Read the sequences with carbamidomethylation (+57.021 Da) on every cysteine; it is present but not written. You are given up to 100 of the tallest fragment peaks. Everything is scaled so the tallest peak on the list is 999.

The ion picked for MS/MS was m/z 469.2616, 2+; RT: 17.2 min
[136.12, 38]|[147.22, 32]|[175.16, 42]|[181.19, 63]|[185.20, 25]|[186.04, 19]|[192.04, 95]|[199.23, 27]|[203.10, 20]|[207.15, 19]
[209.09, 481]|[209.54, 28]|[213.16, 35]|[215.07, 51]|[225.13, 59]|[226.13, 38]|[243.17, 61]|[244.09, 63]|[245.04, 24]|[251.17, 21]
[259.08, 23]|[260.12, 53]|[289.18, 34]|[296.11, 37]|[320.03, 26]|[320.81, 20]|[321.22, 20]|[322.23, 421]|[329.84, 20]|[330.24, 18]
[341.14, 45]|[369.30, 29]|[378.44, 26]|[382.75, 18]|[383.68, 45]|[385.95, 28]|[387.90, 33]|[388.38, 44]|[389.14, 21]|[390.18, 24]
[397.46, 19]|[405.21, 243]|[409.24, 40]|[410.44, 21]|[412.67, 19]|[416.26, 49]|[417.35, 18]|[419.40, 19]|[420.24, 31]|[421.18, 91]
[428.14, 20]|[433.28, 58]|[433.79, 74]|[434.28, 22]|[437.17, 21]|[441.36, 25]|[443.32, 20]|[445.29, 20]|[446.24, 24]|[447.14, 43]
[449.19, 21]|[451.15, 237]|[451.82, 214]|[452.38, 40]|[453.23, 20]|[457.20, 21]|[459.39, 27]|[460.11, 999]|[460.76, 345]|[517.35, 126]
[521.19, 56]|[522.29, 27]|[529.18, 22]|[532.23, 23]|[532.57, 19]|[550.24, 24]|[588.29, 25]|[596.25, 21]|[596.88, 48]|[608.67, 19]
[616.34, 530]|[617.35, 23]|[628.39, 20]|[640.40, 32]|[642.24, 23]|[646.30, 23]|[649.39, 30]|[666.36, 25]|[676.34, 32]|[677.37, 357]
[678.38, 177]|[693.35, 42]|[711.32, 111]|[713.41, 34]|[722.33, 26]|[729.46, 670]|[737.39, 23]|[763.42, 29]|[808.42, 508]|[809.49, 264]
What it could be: {"AHIVEVNR": "99%"}
Source protein: FAD-binding PCMH-type domain-containing protein (AB1Y20_008500, A0AB34ITA4) | Species: Prymnesium parvum | Order not shown by the fragments: A1-H2
Fragment ions: 175.16 = y1; 181.19 = a2; 209.09 = b2; 289.18 = y2; 322.23 = b3; 421.18 = b4; 460.11 = prec-H2O++; 517.35 = y4; 550.24 = b5; 616.34 = y5; 617.35 = y5 isotope; 649.39 = b6; 729.46 = y6; 763.42 = b7

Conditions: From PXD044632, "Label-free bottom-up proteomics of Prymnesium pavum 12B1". This sample is of Prymnesium parvum origin. Sample conditions: strain: 12B1; material: lyophilized cell pellet; extract: tryptic peptides (urea/SDS lysate). Protein digestion was performed with trypsin. Fragmentation by CID; spectra measured on Orbitrap Fusion. The fragment scans are low resolution (about ±0.5 m/z).